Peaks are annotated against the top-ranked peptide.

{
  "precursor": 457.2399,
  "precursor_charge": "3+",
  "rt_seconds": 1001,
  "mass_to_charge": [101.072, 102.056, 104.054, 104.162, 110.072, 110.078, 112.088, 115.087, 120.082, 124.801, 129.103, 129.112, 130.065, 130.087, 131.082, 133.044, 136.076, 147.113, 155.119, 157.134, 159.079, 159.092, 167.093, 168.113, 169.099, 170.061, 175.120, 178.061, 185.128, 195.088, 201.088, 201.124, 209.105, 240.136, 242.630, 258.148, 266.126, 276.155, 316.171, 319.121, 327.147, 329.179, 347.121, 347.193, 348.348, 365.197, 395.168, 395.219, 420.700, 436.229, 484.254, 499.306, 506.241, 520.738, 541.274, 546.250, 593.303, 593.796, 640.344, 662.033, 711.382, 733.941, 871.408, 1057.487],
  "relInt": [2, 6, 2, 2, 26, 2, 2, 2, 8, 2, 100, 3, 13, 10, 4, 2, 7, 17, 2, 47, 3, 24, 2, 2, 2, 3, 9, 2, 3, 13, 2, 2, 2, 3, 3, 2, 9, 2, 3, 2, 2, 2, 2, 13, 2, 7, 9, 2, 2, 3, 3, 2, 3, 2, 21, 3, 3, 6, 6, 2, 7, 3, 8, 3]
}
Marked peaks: y1 +K at 147.113; y2 +E at 276.155; y3 +A at 347.193; y4 +H at 484.254; y4++ at 242.630; y5 +G at 541.274; y6 +V at 640.344; y7 +A at 711.382; y8 +C(cam) at 871.408; y9 +W at 1057.487; y10++ +K at 593.303; b2 +AI at 185.128; b4 +KW at 499.306; y1-H2O at 129.103; y1-NH3 at 130.087; y2-H2O at 258.148; y3-H2O at 329.179; y9-NH3++ at 520.738; a2 at 157.134; int GH-CO at 167.093; int GH at 195.088; int AE at 201.088; int HA at 209.105; int GHA at 266.126; int WC(cam)-CO at 319.121; int WC(cam) at 347.121; int AVGH at 365.197; int GHAE at 395.168; int KWC(cam)A at 546.250; E immonium at 102.056; H immonium at 110.072; C(cam) immonium at 133.044; W immonium at 159.092
Leading candidate: AIKWC(cam)AVGHAEK
Confidence: 0.99
Modifications: carbamidomethylation on C5 | Monoisotopic mass: 1368.6972 Da | Backbone bonds with an ion: 10 of 11

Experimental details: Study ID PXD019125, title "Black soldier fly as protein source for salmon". This sample is of Salmo salar origin. Conditions of this sample: material: skin mucus; time: 7 weeks of feeding. Peptides were generated by digestion with trypsin. Note that the data were acquired on Q Exactive with HCD fragmentation.